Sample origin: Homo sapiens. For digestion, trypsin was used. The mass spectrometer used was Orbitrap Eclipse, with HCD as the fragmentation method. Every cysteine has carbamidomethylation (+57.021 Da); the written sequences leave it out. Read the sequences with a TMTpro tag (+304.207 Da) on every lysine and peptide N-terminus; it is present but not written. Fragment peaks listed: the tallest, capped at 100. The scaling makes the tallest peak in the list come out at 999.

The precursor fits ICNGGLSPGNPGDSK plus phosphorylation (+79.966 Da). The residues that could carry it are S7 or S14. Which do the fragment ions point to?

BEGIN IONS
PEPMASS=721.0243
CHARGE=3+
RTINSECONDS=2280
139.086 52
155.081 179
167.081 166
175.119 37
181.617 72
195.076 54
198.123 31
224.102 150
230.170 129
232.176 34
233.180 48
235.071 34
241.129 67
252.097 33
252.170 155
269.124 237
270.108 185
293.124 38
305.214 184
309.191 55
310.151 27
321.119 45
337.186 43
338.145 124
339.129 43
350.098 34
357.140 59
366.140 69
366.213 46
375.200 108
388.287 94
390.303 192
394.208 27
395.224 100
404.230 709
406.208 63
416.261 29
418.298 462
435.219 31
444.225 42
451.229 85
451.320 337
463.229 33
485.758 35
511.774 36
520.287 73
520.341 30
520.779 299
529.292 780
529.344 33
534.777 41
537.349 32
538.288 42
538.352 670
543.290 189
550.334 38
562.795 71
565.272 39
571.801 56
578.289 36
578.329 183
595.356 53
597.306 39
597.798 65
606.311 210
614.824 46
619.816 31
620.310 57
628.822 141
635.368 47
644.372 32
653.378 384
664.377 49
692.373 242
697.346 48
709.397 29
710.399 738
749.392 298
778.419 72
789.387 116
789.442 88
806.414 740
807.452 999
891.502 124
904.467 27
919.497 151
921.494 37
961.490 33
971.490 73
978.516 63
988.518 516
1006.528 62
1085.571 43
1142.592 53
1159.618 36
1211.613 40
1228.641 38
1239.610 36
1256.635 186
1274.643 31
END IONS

The modification lies on S7, hence ICNGGLS[+79.9663]PGNPGDSK. With the modification on S7 there is a fit to y5++ at 404.230, y4+ at 710.399 and y5+ at 807.452; with it on S14 there is not.

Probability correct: 0.99
Peak assignments: 807.45 -> y5+ | 806.41 -> b5+ | 710.40 -> y4+ | 404.23 -> y5++ | 538.35 -> y2+ | 988.52 -> b7-H3PO4+ | 418.30 -> b1+ | 653.38 -> y3+ | 451.32 -> y1+ | 749.39 -> b4+ | 692.37 -> b3+ | 269.12 -> PGN internal | 390.30 -> a1+ | 1256.64 -> b10-H3PO4+ | 270.11 -> PGD internal | 305.21 -> cleaved tag | 578.33 -> b2+ | 155.08 -> PG internal | 919.50 -> b6+ | 891.50 -> a6+ | 789.39 -> b5-NH3+ | 395.22 -> y5-H2O++ | 789.44 -> y5-H2O+ | 778.42 -> a5+ | 978.52 -> y7+ | 357.14 -> PGDS internal | 1142.59 -> b9-H3PO4+ | 664.38 -> a3+ | 635.37 -> y3-H2O+ | 1085.57 -> b8-H3PO4+ | 538.29 -> y8++ | 550.33 -> a2+ | 921.49 -> y6+ | 961.49 -> y7-NH3+ | 520.34 -> y2-H2O+ | 904.47 -> y6-NH3+